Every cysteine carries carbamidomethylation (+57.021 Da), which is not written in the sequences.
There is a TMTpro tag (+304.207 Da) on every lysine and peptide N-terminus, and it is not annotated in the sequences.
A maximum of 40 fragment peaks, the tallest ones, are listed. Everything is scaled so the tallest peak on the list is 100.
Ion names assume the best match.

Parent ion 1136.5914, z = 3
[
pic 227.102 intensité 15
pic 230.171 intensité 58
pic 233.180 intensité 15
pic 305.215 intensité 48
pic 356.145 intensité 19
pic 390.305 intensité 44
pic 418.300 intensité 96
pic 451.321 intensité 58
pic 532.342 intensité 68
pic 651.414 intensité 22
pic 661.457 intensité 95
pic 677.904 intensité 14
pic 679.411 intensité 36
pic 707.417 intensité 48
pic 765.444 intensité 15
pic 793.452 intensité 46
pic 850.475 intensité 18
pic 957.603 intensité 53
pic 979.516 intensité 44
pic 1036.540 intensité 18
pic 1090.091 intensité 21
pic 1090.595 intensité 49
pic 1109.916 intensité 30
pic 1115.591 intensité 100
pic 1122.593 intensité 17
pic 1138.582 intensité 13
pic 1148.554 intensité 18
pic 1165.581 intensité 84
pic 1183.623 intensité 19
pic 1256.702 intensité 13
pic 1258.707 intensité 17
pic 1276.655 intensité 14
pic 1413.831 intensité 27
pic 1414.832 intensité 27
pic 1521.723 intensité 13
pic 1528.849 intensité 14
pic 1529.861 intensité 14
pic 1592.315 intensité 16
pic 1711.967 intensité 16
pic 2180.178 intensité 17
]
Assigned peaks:
y1 +K 451.321
y3 +PL 661.457
y6 +PAQ 957.603
y9 +NWR 1413.831
y9(2+) 707.417
y10 +D 1528.849
b1 +L 418.300
b2 +N 532.342
b3 +F 679.411
b4 +N 793.452
b5 +G 850.475
b6 +E 979.516
b7 +G 1036.540
b8 +E 1165.581
b8-NH3 1148.554
a1 390.305
a3 651.414
internal EP 227.102
internal EPE 356.145
cleaved tag 305.215
y9 13C 1414.832
y10 13C 1529.861
Peptide: LNFNGEGEPEELM[Oxidation]VDNWRPAQPLK (near certain)
Molecular formula: C139[13C]14H237N35[15N]4O46S | Theoretical neutral mass: 3406.7477 Da | Precursor error: +1.4 ppm | Matched intensity: 67% | Bonds covered: 13 of 23 | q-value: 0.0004 | Observed mass: 3406.752 Da

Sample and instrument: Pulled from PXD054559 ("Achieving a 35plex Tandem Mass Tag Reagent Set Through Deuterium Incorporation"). The sample derives from Homo sapiens. Experimental condition: material: cells. The digesting enzyme was trypsin. These are HCD spectra.